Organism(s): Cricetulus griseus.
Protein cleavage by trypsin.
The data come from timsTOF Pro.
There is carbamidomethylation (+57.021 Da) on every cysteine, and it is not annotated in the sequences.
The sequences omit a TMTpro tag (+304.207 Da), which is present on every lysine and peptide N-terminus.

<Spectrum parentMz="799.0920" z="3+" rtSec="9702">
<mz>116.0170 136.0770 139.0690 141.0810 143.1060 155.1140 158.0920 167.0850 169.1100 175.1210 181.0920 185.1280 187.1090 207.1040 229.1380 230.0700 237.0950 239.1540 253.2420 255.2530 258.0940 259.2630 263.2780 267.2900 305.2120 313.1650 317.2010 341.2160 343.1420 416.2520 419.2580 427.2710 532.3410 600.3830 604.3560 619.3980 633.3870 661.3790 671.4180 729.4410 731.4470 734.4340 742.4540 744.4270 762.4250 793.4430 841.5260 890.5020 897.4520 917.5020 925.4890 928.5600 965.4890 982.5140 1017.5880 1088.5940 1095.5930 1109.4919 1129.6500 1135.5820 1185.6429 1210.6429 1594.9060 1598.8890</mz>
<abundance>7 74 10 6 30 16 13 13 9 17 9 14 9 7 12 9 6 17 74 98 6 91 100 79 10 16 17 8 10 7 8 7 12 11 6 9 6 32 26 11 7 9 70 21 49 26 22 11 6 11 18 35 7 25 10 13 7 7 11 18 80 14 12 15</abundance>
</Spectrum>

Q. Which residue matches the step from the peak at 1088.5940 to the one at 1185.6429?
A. The gap amounts to 97.0489; the matching residue is proline (P) at residue mass 97.0528.

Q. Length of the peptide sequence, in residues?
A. It contains 19 residues.

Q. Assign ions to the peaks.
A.
175.1210 → y1+
600.3830 → y5+
671.4180 → y6+
742.4540 → y7+
841.5260 → y8+
928.5600 → y9+
1088.5940 → y10+
1185.6429 → y11+
419.2580 → b1+
532.3410 → b2+
661.3790 → b3+
762.4250 → b4+
925.4890 → b5+
982.5140 → b6+
1095.5930 → b7+
1210.6429 → b8+
158.0920 → y1-NH3+
744.4270 → b4-H2O+
965.4890 → b6-NH3+
633.3870 → a3+
734.4340 → a4+
136.0770 → imm(Y)
305.2120 → cleaved tag

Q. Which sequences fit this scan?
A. NLETYGLDPCSVAAALQLR, probability 0.99

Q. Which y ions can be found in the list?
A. y1, y5, y6, y7, y8, y9, y10 and y11.

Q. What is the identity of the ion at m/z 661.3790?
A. Ion: b3+. m/z: 661.3790. Corresponds to the first 3 residues (NLE), charge 1+.

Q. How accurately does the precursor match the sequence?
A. Theoretical m/z 799.0919; mass error +0.2 ppm.